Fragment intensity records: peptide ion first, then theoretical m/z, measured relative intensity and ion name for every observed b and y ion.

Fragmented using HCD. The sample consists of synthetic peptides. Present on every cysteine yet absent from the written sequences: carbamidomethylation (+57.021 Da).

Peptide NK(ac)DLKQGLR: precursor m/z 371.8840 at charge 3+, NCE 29
175.1190 270 y1
285.1557 190 b2
288.2030 80 y2
301.1927 280 y5²⁺
345.2245 689 y3
357.7347 300 y6²⁺
400.1827 150 b3
415.2481 180 y7²⁺
473.2831 999 y4
500.3009 260 y8²⁺
513.2667 10 b4
601.3780 300 y5
714.4621 130 y6
829.4890 50 y7

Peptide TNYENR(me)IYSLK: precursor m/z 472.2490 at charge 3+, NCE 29
147.1128 180 y1
216.0979 180 b2
260.1969 70 y2
347.2289 80 y3
379.1612 30 b3
397.2502 20 y6²⁺
454.2716 270 y7²⁺
510.2922 120 y4
518.7929 260 y8²⁺
600.3246 999 y9²⁺
623.3763 20 y5
657.3461 440 y10²⁺
907.5359 20 y7

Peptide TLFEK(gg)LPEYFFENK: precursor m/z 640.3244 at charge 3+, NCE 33
147.1128 90 y1
215.1390 829 b2
261.1557 450 y2
342.6712 30 y5²⁺
362.2074 70 b3
390.1983 140 y3
472.2660 10 b7²⁺
491.2500 70 b4
537.2667 759 y4
684.3351 410 y5
714.8615 30 y10²⁺
733.3879 80 b5
779.3828 20 y11²⁺
846.4720 90 b6
847.3985 380 y6
852.9171 30 y12²⁺
976.4411 140 y7
1072.5674 20 b8
1073.4939 999 y8
1186.5779 180 y9
1235.6306 10 b9
1428.7158 20 y10

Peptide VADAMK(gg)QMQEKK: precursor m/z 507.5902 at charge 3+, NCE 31
147.1128 90 y1
171.1128 210 b2
275.2078 120 y2
286.1397 50 b3
404.2504 40 y3
517.2766 100 y7²⁺
532.3090 60 y4
582.7968 210 y8²⁺
618.3154 320 y9²⁺
663.3494 90 y5
675.8289 899 y10²⁺
711.3474 999 y11²⁺
791.4080 130 y6
1033.5459 80 y7
1164.5864 20 y8

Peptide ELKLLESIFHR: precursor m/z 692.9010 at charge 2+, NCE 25
175.1190 241 y1
312.1779 138 y2
371.2289 138 b3
459.2463 241 y3
484.3130 448 b4
507.7902 103 y8²⁺
571.8376 896 y9²⁺
572.3303 551 y4
597.3970 241 b5
628.3797 517 y10²⁺
659.3624 551 y5
726.4396 138 b6
788.4050 792 y6
901.4890 999 y7
926.5557 69 b8
1014.5731 792 y8
1142.6681 103 y9
1210.6830 138 b10

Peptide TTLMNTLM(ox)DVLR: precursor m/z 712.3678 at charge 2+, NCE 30
175.1190 120 y1
203.1026 330 b2
288.2030 140 y2
316.1867 320 b3
387.2714 90 y3
447.2272 40 b4
502.2984 140 y4
554.7781 30 y9²⁺
611.3201 120 y10²⁺
649.3338 310 y5
762.4178 350 y6
863.4655 420 y7
977.5084 999 y8
1108.5490 699 y9
1221.6329 250 y10